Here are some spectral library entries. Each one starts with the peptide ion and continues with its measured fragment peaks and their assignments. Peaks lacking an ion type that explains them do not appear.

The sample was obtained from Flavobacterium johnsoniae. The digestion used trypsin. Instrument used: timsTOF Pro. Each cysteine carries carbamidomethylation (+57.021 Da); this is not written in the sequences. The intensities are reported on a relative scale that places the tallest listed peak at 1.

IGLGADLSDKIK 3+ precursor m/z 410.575
mz 400.727 abund 0.11 [y7-18^2+]
mz 444.248 abund 0.49 [internal-LSDK]
mz 476.757 abund 0.11 [b10-18^2+]
mz 503.319 abund 0.46 [y4]
mz 572.347 abund 0.14 [y5-18]
mz 590.349 abund 0.75 [y5]
mz 703.429 abund 0.19 [y6]
mz 818.464 abund 0.69 [y7]
mz 889.500 abund 0.24 [y8]
mz 946.515 abund 1.00 [y9]
Confidence: 0.99

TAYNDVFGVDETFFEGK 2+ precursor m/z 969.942
mz 333.176 abund 0.07 [y3]
mz 393.143 abund 0.09 [internal-YND]
mz 450.199 abund 0.07 [b4]
mz 480.248 abund 0.10 [y4]
mz 547.218 abund 0.09 [b5-18]
mz 565.224 abund 0.38 [b5]
mz 646.274 abund 0.13 [b6-18]
mz 647.279 abund 0.29 [b6-17]
mz 664.289 abund 0.19 [b6]
mz 728.358 abund 0.05 [y6]
mz 793.339 abund 0.10 [b7-18]
mz 802.377 abund 0.04 [y14^2+]
mz 851.360 abund 0.05 [b8-17]
mz 967.459 abund 0.12 [b9]
mz 972.426 abund 0.31 [y8]
mz 1128.527 abund 0.46 [y10]
mz 1275.604 abund 0.36 [y11]
mz 1938.886 abund 1.00 [parent]
Confidence: 0.99